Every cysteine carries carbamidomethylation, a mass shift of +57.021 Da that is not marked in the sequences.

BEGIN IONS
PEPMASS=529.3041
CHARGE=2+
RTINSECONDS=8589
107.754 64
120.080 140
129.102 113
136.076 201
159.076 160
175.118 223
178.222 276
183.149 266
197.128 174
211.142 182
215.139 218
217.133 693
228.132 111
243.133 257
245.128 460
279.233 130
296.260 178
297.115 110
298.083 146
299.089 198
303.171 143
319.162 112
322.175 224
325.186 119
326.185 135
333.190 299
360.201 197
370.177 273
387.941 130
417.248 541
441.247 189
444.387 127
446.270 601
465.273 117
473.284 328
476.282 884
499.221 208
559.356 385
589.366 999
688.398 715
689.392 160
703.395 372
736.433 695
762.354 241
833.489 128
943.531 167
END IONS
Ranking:
  (pyro)-QLPFLSTLR (confident, 99%)
Calculated mass: 1056.5968 Da
Precursor mass error: -3.0 ppm
Intensity explained: 32%
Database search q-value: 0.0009
Protein match: Spermatogenesis-associated protein 20 (SPATA20, Q8TB22)
Protein positions: 746-754
Taxon: Homo sapiens
Precursor neutral mass: 1056.594 Da
Order taken from the database: Q1-L2, S6-L8
Annotated peaks: 589.366 -> y5; 476.282 -> y4; 736.433 -> y6; 417.248 -> y7(2+); 322.175 -> b3; 175.118 -> y1; 197.128 -> a2; 120.080 -> imm(F); 833.489 -> y7; 465.273 -> y8-NH3(2+)

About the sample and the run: Sample species: Homo sapiens. The sample: material: retinal pigment epithelium, organelle-enriched fraction; clinical group: early AMD (Minnesota Grading System stage 2). Digestion: trypsin. Source instrument: Orbitrap Fusion Lumos.